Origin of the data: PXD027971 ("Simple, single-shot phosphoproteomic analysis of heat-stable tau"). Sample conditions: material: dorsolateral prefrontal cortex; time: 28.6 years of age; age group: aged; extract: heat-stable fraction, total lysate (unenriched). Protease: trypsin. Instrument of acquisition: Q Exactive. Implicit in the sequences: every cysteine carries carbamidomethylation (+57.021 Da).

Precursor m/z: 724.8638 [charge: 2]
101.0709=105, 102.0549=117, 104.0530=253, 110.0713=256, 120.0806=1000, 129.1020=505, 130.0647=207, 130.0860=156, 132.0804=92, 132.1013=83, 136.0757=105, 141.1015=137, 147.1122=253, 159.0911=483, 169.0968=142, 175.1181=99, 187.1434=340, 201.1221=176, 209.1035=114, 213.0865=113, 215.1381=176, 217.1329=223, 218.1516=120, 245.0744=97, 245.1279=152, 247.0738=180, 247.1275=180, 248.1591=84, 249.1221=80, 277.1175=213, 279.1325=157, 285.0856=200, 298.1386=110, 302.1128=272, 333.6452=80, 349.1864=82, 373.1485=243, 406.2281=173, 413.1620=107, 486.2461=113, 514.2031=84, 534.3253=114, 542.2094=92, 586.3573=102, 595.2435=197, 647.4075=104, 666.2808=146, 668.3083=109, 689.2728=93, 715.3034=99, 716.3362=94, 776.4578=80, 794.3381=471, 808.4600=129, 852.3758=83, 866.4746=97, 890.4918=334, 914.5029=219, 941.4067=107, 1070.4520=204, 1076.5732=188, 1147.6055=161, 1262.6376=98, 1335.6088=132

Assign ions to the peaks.
mz,ion
147.1122,y1 +K
248.1591,y2 +T
406.2281,y4 +GT
534.3253,y5 +K
647.4075,y6 +L
776.4578,y7 +E
890.4918,y8 +N
1076.5732,y9 +W
1147.6055,y10 +A
1262.6376,y11 +D
302.1128,b2 +WD
373.1485,b3 +A
129.1020,y1-H2O
130.0860,y1-NH3
102.0549,Imm-E
159.0911,Imm-W

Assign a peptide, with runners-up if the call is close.
WDAWNELKGTTK (99%)

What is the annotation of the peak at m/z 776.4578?
m/z 776.4578 = y7; the last 7 residues (ELKGTTK), charge 1+.

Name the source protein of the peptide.
Acyl-CoA-binding protein (DBI, A0A1D5QGH2, Macaca mulatta), residues 116 to 127 (shared; other genes: 1).